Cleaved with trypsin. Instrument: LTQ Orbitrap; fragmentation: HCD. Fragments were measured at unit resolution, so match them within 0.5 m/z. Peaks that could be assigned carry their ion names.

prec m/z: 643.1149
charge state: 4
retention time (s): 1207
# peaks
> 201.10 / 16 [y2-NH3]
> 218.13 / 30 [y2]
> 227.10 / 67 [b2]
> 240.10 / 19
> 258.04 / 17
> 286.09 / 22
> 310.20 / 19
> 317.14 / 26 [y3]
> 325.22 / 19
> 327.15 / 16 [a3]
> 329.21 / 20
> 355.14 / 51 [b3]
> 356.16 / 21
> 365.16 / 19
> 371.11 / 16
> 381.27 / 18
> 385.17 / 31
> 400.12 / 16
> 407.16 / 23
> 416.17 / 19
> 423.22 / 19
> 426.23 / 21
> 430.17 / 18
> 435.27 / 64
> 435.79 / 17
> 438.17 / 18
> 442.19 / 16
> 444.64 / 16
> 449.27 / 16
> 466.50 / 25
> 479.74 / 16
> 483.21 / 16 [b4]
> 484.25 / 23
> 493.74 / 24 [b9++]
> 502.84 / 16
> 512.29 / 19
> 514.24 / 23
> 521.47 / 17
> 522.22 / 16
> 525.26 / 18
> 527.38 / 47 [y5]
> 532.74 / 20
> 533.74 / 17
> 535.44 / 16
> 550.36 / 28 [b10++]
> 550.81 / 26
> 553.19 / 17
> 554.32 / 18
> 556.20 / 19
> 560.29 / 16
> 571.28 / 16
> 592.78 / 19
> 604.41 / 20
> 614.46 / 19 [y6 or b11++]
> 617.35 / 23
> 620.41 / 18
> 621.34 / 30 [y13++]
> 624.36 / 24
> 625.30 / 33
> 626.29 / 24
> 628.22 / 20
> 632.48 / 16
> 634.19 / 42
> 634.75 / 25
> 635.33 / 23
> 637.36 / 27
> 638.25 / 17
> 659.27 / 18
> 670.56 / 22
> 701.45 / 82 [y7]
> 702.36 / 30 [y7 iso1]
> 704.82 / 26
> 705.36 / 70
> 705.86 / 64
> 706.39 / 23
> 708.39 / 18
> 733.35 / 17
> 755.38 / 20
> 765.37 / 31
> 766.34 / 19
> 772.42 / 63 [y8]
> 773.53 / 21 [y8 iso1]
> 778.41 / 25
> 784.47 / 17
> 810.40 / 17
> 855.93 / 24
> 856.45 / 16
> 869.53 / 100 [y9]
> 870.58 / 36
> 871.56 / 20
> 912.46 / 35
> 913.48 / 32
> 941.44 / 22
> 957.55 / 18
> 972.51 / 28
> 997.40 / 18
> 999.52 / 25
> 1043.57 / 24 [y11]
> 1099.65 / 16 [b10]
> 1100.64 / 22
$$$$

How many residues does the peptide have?
Residue count: 25.

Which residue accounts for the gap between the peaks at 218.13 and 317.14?
The spacing comes out at 99.01. That corresponds to valine (V), residue mass 99.07.

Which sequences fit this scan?
- PEQKPLHGVLKTPTSSPASSPLVAK | 0.99